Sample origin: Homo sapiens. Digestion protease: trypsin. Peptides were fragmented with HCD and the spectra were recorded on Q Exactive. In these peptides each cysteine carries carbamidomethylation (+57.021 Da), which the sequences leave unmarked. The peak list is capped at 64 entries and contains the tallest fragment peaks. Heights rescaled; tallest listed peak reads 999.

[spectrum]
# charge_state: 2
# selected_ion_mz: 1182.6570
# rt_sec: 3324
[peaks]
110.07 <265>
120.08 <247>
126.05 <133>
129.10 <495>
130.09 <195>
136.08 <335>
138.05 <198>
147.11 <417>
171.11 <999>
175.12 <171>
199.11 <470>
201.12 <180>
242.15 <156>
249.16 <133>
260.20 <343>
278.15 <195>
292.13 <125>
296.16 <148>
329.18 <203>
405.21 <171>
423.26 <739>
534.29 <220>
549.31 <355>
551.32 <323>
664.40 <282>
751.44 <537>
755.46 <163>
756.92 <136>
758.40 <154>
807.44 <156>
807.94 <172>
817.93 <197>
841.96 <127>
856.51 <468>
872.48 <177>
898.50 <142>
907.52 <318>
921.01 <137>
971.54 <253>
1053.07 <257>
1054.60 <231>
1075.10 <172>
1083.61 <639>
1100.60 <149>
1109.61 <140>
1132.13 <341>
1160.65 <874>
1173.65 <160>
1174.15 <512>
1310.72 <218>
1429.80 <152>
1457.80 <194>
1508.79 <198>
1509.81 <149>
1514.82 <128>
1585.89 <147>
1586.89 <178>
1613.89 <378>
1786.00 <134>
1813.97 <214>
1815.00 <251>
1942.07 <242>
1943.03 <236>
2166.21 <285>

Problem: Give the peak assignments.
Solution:
147.11,y1 +K
260.20,y2 +L
423.26,y3 +Y
551.32,y4 +Q
664.40,y5 +L
751.44,y6 +S
907.52,y8 +GV
1508.79,y13
2166.21,y19
1083.61,y19++
1132.13,y20++ +P
199.11,b2 +TP
296.16,b3 +P
549.31,b5 +PR
856.51,b8 +PPL
1054.60,b10 +PT
1310.72,b12 +QQ
1457.80,b13 +F
1514.82,b14 +G
1613.89,b15 +V
807.44,b15++
1813.97,b17 +SL
1942.07,b18 +Q
971.54,b18++
1053.07,b19++ +Y
1109.61,b20++ +L
129.10,y1-H2O
130.09,y1-NH3
534.29,y4-NH3
1075.10,y19-NH3++
278.15,b3-H2O
841.96,b16-H2O++
898.50,b17-H2O++
1100.60,b20-H2O++
171.11,a2
1429.80,a13
1585.89,a15
1786.00,a17
1173.65,p-H2O++
1174.15,p-NH3++
201.12,int(SL)
242.15,int(LQ)
292.13,int(QY)
329.18,int(SLQ)
405.21,int(LQY)
120.08,immonium F
136.08,immonium Y
807.94,b15++ M+1
1586.89,a15 M+1

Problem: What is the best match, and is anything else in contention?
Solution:
1. TPPPRPPLPTQQFGVSLQYLK [high, 99%]